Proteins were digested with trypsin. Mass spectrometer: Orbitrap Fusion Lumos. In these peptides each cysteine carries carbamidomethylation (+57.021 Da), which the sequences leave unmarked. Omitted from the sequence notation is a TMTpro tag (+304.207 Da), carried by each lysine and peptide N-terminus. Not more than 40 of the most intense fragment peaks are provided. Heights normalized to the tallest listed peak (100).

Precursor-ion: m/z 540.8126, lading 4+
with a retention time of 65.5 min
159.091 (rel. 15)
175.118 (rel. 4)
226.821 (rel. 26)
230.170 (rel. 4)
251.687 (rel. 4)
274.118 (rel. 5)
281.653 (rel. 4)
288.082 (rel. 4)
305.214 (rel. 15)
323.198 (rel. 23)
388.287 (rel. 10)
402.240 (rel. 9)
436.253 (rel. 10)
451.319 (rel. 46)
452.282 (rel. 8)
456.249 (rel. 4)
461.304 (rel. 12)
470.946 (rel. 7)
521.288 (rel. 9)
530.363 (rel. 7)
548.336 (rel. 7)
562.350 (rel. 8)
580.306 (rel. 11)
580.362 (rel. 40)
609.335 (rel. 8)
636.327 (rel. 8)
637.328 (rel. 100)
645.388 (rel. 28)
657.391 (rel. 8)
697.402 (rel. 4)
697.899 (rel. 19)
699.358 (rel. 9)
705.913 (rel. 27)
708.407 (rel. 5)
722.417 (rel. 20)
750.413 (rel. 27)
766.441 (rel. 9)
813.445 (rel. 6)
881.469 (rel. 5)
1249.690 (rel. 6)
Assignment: MSGGLPKDWEK 0.99
PTMs: only the fixed ones; Calculated monoisotopic mass: 2159.2230 Da; Explained intensity: 72%; Bond coverage: 9 of 10; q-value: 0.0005; Residues whose order the peaks leave open: S2-G3
Fragment assignments:
imm. W: 159.091
whole tag: 305.214
b1: 436.253
y1: 451.319
y6+++: 470.946
internal PK: 530.363
internal KD: 548.336
y2-H2O: 562.350
b3: 580.306
y2: 580.362
a4: 609.335
b4: 637.328
internal PKD: 645.388
y5++: 657.391
y6-NH3++: 697.402
b8++: 697.899
y6++: 705.913
a5: 722.417
b5: 750.413
y3: 766.441
y4: 881.469